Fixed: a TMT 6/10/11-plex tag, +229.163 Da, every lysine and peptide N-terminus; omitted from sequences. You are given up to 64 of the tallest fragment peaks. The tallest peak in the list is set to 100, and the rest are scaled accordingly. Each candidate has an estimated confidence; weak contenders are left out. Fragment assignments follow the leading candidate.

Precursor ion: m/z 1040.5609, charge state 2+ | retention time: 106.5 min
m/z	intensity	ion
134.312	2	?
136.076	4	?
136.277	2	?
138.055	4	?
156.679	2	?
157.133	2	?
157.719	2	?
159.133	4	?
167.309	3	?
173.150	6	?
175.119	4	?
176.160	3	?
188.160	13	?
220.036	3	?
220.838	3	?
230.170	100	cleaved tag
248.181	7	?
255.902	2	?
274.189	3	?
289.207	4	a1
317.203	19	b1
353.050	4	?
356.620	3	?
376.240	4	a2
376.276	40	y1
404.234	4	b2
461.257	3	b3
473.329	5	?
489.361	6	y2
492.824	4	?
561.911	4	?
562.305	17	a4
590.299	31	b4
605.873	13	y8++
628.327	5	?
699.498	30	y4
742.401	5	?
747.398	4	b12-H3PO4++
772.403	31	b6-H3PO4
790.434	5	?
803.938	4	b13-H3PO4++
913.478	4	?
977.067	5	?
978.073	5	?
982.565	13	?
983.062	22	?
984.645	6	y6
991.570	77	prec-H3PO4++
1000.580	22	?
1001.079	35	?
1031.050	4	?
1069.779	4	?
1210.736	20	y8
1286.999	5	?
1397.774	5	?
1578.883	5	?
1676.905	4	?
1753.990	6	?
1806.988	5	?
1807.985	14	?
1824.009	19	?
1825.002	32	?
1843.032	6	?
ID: SSGEIS[Phospho]PEREPLIK [0.99]
PTMs: phosphorylation on S6; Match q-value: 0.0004; Stretches of unproven order: I5-S6, P7-E8, R9-E10, P11-L12

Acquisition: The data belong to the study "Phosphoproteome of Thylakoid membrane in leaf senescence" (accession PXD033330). Species of origin: Arabidopsis thaliana. The study asks how the thylakoid kinase STN7 affects leaf senescence in Arabidopsis. Thylakoid membrane proteomes and phosphoproteomes from wild type and stn7 mutant leaves across senescence were compared using 6-plex TMT labelling, with all conditions mixed in each run. Sample details: material: leaf thylakoid membrane; extract: phosphopeptides (Fe3+-NTA IMAC enrichment); fraction: 03. The proteins underwent trypsin digestion. MS instrument: Q Exactive.